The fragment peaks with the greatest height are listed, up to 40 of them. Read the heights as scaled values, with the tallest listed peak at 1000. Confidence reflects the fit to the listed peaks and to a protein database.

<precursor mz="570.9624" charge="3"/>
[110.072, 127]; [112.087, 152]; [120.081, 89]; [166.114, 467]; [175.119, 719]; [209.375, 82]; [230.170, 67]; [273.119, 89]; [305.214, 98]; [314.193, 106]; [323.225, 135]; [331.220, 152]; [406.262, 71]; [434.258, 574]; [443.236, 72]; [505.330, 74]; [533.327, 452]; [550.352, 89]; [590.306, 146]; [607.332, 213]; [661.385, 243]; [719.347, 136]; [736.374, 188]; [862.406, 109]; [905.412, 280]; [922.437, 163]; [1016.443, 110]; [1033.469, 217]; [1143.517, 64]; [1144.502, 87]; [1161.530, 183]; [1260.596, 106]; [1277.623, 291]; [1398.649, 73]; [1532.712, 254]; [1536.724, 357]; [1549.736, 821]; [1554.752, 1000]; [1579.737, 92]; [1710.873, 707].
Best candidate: [TMTpro]-EVQQGEEFERR
Confidence: 0.99
Other contenders: none close
Mods: a TMTpro tag on the N-terminus; Elemental formula: C66[13C]7H116N20[15N]2O25; Mass error: -0.2 ppm; Matched intensity: 62%; Source protein: Adenylate kinase isoenzyme 1 (AK1, P00568); Residues: 98-108; Residues whose order the peaks leave open: G5-E6, F8-E9
Fragment matches:
m/z 175.119: y1
m/z 1710.873: precursor
m/z 434.258: b1
m/z 166.114: y2++
m/z 533.327: b2
m/z 1277.623: y10
m/z 905.412: y7-NH3
m/z 661.385: b3
m/z 1033.469: y8-NH3
m/z 607.332: y4
m/z 736.374: y5
m/z 1161.530: y9-NH3
m/z 922.437: y7
m/z 112.087: R-NH3 immonium
m/z 331.220: y2
m/z 590.306: y4-NH3
m/z 719.347: y5-NH3
m/z 314.193: y2-NH3
m/z 1260.596: y10-NH3
m/z 305.214: whole tag
m/z 120.081: F immonium
m/z 505.330: a2
m/z 443.236: y3-NH3
m/z 406.262: a1

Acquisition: The biological material was derived from Homo sapiens. The peptides come from proteins digested with trypsin. Analysis was carried out on Q Exactive HF-X. Fragment peaks have been charge-reduced to 1+ wherever their charge could be determined.